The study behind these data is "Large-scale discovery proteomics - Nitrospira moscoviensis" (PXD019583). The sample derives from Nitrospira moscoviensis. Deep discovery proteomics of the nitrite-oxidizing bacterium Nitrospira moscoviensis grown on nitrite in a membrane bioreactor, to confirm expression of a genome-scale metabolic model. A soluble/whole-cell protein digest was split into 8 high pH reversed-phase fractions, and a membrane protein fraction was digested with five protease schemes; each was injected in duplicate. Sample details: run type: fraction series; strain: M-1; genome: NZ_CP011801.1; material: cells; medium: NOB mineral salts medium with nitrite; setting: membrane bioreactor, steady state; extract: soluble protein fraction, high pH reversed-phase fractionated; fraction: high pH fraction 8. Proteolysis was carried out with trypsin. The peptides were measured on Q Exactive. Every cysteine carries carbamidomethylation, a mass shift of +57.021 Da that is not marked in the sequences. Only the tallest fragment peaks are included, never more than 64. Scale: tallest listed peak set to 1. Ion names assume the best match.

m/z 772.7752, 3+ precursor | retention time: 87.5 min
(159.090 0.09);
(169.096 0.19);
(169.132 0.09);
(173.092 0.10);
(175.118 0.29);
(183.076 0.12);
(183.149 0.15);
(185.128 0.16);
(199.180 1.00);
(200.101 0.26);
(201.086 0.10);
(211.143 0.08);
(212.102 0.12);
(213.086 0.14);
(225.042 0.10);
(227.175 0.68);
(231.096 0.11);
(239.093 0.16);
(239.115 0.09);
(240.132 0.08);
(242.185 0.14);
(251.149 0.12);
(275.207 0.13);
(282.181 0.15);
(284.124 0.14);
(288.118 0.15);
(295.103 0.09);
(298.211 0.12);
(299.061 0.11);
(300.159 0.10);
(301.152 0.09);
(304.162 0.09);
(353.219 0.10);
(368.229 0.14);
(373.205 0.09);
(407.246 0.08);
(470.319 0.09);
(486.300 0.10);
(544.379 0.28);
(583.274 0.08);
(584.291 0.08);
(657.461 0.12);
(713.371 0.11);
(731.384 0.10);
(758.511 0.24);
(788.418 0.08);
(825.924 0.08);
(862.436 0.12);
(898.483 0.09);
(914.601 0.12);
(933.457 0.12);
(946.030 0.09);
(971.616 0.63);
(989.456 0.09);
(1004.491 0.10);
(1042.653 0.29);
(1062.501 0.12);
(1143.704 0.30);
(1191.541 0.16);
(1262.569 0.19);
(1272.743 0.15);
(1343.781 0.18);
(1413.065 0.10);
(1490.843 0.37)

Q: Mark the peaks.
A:
275.21,y2 +KK
544.38,y5 +GVL
657.46,y6 +I
758.51,y7 +T
914.60,y9 +GV
971.62,y10 +G
1042.65,y11 +A
1143.70,y12 +T
1272.74,y13 +E
1343.78,y14 +A
1490.84,y15 +F
946.03,y19²⁺
227.18,b2 +LL
298.21,b3 +A
713.37,b7
199.18,a2
173.09,TA internal
183.08,AE-H2O internal
185.13,LA internal
200.10,AQ internal
201.09,AE internal
213.09,TE-H2O internal
231.10,TE internal
242.19,LK internal
288.12,TEG internal
301.15,AQT internal

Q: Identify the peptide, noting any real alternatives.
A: LLAQTEGIFAETAGGVTIGVLKK
Chance of being right: 99%

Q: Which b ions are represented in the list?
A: b2, b3 and b7.